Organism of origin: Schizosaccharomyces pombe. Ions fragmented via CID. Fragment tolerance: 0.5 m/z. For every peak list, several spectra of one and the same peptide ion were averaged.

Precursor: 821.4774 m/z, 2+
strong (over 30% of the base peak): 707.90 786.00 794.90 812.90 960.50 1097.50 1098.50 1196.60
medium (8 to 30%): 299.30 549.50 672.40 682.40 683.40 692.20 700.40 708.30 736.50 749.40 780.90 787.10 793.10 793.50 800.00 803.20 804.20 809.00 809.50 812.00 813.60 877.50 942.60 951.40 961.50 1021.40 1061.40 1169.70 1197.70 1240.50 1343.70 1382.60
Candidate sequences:
1) NIAFVHFLNIAAAIK, 99%
Modifications: none | Calculated mass: 1640.9402 Da | Share of listed intensity explained: 53% | Bond coverage: 10 of 14 | From protein: Negative regulator of differentiation 1 (nrd1, Q09702) | Taxon: Schizosaccharomyces pombe
Explained peaks: [(700.40, "y7"), (813.60, "y8"), (960.50, "y9"), (1097.50, "y10"), (549.50, "y10^2"), (1196.60, "y11"), (1343.70, "y12"), (672.40, "y12^2"), (707.90, "y13^2"), (299.30, "b3"), (682.40, "b6"), (942.60, "b8"), (1169.70, "b10"), (1240.50, "b11"), (1382.60, "b13"), (812.90, "prec-H2O^2"), (961.50, "y9 M+1"), (1098.50, "y10 M+1"), (1197.70, "y11 M+1")]